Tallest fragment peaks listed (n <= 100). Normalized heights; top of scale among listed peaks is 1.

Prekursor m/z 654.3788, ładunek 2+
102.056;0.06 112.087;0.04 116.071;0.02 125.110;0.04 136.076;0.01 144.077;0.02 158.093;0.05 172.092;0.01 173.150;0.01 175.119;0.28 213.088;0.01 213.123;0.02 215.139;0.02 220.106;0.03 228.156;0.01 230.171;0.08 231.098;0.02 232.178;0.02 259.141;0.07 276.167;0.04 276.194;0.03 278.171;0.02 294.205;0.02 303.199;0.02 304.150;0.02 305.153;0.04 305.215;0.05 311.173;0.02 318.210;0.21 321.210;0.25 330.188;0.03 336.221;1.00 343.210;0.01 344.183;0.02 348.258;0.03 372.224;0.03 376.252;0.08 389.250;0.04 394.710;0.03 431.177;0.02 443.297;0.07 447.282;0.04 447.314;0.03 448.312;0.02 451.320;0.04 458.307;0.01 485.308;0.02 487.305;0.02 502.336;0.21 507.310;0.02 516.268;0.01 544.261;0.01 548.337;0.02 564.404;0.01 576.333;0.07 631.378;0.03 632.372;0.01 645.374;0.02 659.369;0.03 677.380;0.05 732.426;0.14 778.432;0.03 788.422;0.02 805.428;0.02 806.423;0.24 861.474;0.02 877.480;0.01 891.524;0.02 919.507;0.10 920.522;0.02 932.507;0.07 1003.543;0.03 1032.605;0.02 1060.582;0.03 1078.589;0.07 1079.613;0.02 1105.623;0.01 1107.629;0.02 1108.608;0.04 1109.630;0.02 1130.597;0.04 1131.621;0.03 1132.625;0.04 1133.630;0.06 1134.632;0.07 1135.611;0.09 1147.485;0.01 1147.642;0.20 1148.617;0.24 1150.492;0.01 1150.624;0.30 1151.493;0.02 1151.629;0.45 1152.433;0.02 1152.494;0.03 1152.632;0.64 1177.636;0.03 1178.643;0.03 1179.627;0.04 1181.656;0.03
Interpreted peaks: y1 at 175.119 | y2 at 276.167 | y3 at 389.250 | y4 at 502.336 | y5 at 631.378 | y6 at 732.426 | y7 at 861.474 | y8 at 932.507 | b1 at 376.252 | b3 at 576.333 | b4 at 677.380 | b5 at 806.423 | b6 at 919.507 | b8 at 1133.630 | y1-17 at 158.093 | y2-17 at 259.141 | y3-17 at 372.224 | y4-17 at 485.308 | b4-18 at 659.369 | a1 at 348.258 | a3 at 548.337 | a5 at 778.432 | prec-18^2 at 645.374 | int. TEL at 344.183 | int. AETE at 431.177 | immonium E at 102.056 | immonium R-17 at 112.087 | tag ion at 305.215 | b8 iso1 at 1134.632
Assignment: [+304.2071]-AAETELLTR - 99%
Molecular formula: C50[13C]7H99N13[15N]2O19; Calculated monoisotopic mass: 1306.7417 Da; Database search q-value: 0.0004; Measured neutral mass: 1306.743 Da

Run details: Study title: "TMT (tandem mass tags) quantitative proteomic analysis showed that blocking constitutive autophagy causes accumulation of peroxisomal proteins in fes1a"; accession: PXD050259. The sample derives from Arabidopsis thaliana. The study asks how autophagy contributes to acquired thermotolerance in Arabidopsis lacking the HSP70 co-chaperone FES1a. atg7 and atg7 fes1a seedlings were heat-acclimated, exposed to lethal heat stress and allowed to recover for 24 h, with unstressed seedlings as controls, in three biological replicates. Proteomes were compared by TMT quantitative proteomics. Experimental condition: material: seedlings; medium: MS solid medium. The protein sample was treated with trypsin for digestion. Data were collected with HCD fragmentation on Q Exactive HF.